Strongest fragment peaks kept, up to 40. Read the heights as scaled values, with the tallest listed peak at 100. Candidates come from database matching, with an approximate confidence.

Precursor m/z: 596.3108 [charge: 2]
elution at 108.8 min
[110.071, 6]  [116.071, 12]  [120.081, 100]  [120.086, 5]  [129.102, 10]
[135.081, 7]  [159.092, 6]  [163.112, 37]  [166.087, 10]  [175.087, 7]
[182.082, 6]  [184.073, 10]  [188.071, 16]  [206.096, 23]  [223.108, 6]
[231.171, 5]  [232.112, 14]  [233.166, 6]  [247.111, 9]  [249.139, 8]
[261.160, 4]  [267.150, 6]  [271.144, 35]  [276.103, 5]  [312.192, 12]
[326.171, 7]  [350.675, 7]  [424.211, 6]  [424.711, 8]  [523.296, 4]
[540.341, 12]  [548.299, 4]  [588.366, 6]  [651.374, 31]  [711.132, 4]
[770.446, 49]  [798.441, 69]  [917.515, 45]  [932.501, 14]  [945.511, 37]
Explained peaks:
110.07	immonium H
116.07	y1
120.08	immonium F
247.11	y2
651.37	b5
770.45	a6
798.44	b6
917.52	a7
945.51	b7
Top candidate: FPRLHFFMP (prob. 0.99)
Modified residues: none | Chemical formula: C60H82N14O10S | Theoretical neutral mass: 1190.6059 Da | Share of listed intensity explained: 54% | Measured neutral mass: 1190.607 Da | Residues the ladder does not order: F1-H5

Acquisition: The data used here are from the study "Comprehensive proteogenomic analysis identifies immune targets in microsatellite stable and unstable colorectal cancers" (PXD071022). The sample was prepared from Homo sapiens. Conditions of this sample: material: primary tumor tissue (colon); clinical group: colorectal adenocarcinoma; extract: HLA class I peptides (W6/32 immunoprecipitation). No protease digestion was performed before the peptides were measured. Measurements were performed with Orbitrap Ascend as the instrument.